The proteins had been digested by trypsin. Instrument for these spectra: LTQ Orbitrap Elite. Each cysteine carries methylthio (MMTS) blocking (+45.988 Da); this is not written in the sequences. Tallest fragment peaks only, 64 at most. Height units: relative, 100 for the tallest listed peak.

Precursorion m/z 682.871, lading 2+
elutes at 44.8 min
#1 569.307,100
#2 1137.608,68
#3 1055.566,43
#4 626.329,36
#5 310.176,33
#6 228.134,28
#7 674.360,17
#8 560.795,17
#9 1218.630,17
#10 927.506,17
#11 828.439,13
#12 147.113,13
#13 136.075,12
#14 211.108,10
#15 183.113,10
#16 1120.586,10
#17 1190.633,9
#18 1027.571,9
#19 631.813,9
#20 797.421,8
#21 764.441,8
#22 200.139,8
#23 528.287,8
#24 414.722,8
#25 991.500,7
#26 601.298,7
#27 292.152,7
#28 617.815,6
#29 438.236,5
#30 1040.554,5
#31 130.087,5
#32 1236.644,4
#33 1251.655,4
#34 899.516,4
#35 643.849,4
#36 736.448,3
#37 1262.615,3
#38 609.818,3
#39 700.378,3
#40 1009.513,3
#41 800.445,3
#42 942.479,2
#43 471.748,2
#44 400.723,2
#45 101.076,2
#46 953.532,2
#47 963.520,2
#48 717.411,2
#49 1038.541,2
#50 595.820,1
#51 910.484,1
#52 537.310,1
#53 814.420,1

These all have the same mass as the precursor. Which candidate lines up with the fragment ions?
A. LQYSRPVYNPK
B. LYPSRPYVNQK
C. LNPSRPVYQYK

LNPSRPVYQYK (C). The b and y ions that match come to 5 for A, 5 for B and 17 for C.

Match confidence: very strong
Annotation:
130.087 y1-NH3
136.075 Imm-Y
147.113 y1
200.139 a2
211.108 b2-NH3
228.134 b2
310.176 y2
438.236 y3
528.287 b9 2+
560.795 y9-NH3 2+
569.307 y9 2+
601.298 y4
609.818 b10 2+
617.815 y10-NH3 2+
626.329 y10 2+
674.360 parent-NH3 2+
700.378 internal PSRPVY
736.448 a7
764.441 b7
797.421 y6
899.516 a8
910.484 b8-NH3
927.506 b8
1027.571 a9
1038.541 b9-NH3
1040.554 y8
1055.566 b9
1120.586 y9-NH3
1137.608 y9
1190.633 a10
1218.630 b10
1251.655 y10